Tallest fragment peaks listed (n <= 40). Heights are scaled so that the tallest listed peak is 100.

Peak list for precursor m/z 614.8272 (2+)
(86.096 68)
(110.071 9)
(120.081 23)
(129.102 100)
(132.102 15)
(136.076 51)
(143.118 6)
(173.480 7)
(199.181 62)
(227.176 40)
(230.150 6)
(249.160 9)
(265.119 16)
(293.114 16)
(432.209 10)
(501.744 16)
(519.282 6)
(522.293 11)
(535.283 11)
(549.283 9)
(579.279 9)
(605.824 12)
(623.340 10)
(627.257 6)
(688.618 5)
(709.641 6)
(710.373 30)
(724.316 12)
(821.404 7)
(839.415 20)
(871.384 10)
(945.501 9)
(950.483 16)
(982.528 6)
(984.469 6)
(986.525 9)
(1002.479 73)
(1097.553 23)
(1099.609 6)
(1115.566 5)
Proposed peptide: LLYESTKDFL (prob. 99%)
Modifications: none | Monoisotopic mass: 1227.6387 Da | Mass error: +0.9 ppm | Intensity explained: 71% | Cleavages seen: 8 of 9 | Measured neutral mass: 1227.640 Da | Order not shown by the fragments: K7-D8
Assignments: 86.096 -> Imm-L/I, 120.081 -> Imm-F, 132.102 -> y1, 136.076 -> Imm-Y, 199.181 -> a2, 227.176 -> b2, 230.150 -> int(TK), 265.119 -> int(YE-28), 293.114 -> int(YE), 432.209 -> int(STKD), 501.744 -> y8^2, 519.282 -> b4, 522.293 -> y4, 549.283 -> b9^2, 605.824 -> parent-18^2, 623.340 -> y5, 710.373 -> y6, 821.404 -> y7-18, 839.415 -> y7, 950.483 -> b8, 984.469 -> y8-18, 1002.479 -> y8, 1097.553 -> b9, 1115.566 -> y9

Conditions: The sample was prepared from Homo sapiens. Conditions of this sample: run type: fraction series; strain: SK-N-MC expressing HLA-A*02:01; material: cells; health: Ewing sarcoma; treatment: interferon gamma; dose: 100 IU/mL; time: 24 h; extract: HLA class I peptides (bb7.2 immunoprecipitation); fraction: 6. Measurement was carried out with no protease digestion. The fragmentation method was HCD, and the measurements were made on Orbitrap Fusion.